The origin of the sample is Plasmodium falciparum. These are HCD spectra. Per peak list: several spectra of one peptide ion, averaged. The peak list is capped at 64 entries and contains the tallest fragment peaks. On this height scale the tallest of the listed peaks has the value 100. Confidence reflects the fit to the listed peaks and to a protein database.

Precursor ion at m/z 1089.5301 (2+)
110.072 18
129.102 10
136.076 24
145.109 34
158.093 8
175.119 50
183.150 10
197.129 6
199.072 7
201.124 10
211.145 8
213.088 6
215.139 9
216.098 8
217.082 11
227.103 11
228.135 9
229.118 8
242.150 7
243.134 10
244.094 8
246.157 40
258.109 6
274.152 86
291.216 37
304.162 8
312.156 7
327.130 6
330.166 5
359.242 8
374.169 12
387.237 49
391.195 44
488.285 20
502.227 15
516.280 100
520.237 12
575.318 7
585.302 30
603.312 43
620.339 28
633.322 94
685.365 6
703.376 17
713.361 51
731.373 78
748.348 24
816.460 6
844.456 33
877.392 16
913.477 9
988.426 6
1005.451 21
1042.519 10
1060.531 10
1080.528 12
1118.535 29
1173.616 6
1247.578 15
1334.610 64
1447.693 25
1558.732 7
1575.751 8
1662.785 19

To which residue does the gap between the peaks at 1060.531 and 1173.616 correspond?
gap=113.085; residue=leucine or isoleucine (L/I); residue mass=113.084

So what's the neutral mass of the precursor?
First m/z − 1.00728, then × 2: 2177.046 Da.

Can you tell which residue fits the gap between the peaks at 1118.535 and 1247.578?
Measured gap 129.043 versus residue mass 129.043: a match to glutamate (E).

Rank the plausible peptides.
(itraq4)-ELESQISELQEDLESER
Posterior probability: 99%

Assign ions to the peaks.
145.109: whole tag, 158.093: y1-17, 175.119: y1, 199.072: internal ES-18, 201.124: internal IS, 215.139: internal LE-28, 216.098: internal SQ, 217.082: internal ES, 229.118: internal DL, 242.150: internal QI, 243.134: internal LE, 246.157: a1, 258.109: internal QE, 274.152: b1, 304.162: y2, 312.156: internal LES-18, 330.166: internal LES, 359.242: a2, 374.169: y3-17, 387.237: b2, 391.195: y3, 488.285: a3, 502.227: y4-18, 516.280: b3, 520.237: y4, 575.318: a4, 585.302: b4-18, 603.312: b4, 633.322: y5, 703.376: a5, 713.361: b5-18, 731.373: b5, 748.348: y6, 816.460: a6, 844.456: b6, 877.392: y7, 913.477: b7-18, 988.426: y8-17, 1005.451: y8, 1042.519: b8-18, 1060.531: b8, 1080.528: p-18^2, 1118.535: y9, 1173.616: b9, 1247.578: y10, 1334.610: y11, 1447.693: y12, 1558.732: y13-17, 1575.751: y13, 1662.785: y14